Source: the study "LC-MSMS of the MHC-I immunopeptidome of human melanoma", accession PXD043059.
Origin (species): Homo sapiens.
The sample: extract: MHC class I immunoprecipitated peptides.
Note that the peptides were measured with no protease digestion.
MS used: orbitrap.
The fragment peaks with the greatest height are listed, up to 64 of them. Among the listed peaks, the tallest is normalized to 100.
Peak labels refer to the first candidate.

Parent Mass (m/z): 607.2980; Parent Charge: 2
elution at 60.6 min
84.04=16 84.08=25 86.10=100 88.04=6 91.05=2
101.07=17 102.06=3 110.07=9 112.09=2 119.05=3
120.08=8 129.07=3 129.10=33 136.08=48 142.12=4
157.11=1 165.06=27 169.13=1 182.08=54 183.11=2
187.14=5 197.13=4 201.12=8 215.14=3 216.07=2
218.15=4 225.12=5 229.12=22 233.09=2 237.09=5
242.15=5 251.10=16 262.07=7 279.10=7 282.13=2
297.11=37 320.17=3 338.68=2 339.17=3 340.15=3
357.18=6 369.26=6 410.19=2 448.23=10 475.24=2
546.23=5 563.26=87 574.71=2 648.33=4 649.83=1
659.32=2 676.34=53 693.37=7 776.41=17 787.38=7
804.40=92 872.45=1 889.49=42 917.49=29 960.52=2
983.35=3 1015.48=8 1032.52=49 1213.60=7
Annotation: y1+ (182.08), y2+ (297.11), y3+ (410.19), b2+ (320.17), b3+ (448.23), b4+ (563.26), b4++ (282.13), b5+ (676.34), b5++ (338.68), b6+ (804.40), b7+ (917.49), b8+ (1032.52), y2-H2O+ (279.10), b4-NH3+ (546.23), b5-NH3+ (659.32), b6-NH3+ (787.38), b8-NH3+ (1015.48), a6+ (776.41), a7+ (889.49), int DL-CO (201.12), int DL (229.12), int LQ (242.15), int QDL (357.18), Q-NH3 immonium (84.04), L/I immonium (86.10), D immonium (88.04), Q immonium (101.07), R-NH3 immonium (112.09), Y immonium (136.08)
Putative IDs:
1. RYQDLQLDY - 99%
Modified residues: none
Elemental formula: C54H80N14O18
Error: +3.2 ppm
Backbone bonds with an ion: 7 of 8
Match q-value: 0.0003
Protein match: Dedicator of cytokinesis protein 9 (DOCK9, Q9BZ29)